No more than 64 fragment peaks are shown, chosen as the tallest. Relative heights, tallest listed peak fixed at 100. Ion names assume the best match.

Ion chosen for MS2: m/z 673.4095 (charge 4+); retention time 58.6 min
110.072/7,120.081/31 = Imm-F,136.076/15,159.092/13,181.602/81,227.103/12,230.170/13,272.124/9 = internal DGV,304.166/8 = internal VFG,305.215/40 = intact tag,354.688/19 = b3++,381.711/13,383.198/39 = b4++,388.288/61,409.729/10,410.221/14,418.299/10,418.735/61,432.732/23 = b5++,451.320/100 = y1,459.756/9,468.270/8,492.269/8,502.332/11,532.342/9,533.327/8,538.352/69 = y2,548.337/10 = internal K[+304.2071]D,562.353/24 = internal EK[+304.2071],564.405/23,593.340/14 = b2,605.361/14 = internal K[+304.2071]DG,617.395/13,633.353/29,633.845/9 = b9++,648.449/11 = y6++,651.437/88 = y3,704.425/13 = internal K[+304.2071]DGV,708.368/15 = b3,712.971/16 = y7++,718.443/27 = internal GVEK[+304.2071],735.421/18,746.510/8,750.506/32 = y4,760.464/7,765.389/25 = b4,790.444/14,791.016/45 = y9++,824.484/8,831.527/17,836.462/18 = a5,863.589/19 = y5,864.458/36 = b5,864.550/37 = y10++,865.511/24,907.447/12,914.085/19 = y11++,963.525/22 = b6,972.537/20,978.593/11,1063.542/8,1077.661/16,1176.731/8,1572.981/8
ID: C[+57.0215]K[+304.2071]DGVVFGVEK[+304.2071]LVLSK[+304.2071] (very strong, 99%)
PTMs: carbamidomethylation on C1, a TMTpro tag on K2, a TMTpro tag on K11 and a TMTpro tag on K16 | Monoisotopic mass: 2689.6022 Da | Intensity explained: 58% | Bond coverage: 13 of 15 | Taxon: Mus musculus

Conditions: Biological source: Mus musculus. Experimental condition: multiplex: pooled TMTpro-16plex channels of mixed experimental conditions. The enzyme used for digestion was trypsin. Instrument: Orbitrap Eclipse; fragmentation: HCD.